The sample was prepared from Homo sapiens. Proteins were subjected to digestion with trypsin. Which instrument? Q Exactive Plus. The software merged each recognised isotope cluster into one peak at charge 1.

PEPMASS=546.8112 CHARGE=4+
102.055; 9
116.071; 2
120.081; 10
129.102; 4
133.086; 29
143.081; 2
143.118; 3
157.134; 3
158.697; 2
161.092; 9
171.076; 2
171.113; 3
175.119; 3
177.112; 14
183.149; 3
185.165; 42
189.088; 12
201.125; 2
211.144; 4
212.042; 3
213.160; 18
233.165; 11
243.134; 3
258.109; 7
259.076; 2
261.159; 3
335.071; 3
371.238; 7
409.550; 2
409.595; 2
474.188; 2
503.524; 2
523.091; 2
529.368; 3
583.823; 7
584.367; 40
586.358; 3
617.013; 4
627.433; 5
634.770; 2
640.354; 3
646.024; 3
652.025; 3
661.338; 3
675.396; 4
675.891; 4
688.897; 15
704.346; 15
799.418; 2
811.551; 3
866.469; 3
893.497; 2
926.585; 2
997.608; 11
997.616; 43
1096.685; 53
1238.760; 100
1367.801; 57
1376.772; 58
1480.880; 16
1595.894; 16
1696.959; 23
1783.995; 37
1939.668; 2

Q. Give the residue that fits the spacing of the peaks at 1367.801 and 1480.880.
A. Peak-to-peak difference 113.079; matches leucine or isoleucine (L/I), residue mass 113.084.

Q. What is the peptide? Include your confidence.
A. VLSTSTDLEAAVADALKKPVR (prob. 0.99)

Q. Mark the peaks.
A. 102.055 = Imm-E, 143.081 = int(AA), 143.118 = int(AV-CO), 161.092 = int(ST-CO), 171.076 = int(ST-H2O), 171.113 = int(AV), 175.119 = y1, 185.165 = a2, 189.088 = int(ST), 201.125 = int(LS), 213.160 = b2, 243.134 = int(LE), 258.109 = int(ADA), 371.238 = y3, 584.367 = y11++, 627.433 = y5, 675.396 = y13-H2O++, 675.891 = y13-NH3++, 704.346 = b7, 799.418 = b8-H2O, 811.551 = y7, 926.585 = y8, 997.616 = y9, 1096.685 = y10, 1238.760 = y12, 1367.801 = y13, 1480.880 = y14, 1696.959 = y16, 1783.995 = y17

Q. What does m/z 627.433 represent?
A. The ion y5 accounts for m/z 627.433: the last 5 residues (KKPVR), charge 1+.

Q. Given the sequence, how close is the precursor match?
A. That is an error of -0.2 ppm, since the calculated m/z is 546.8113.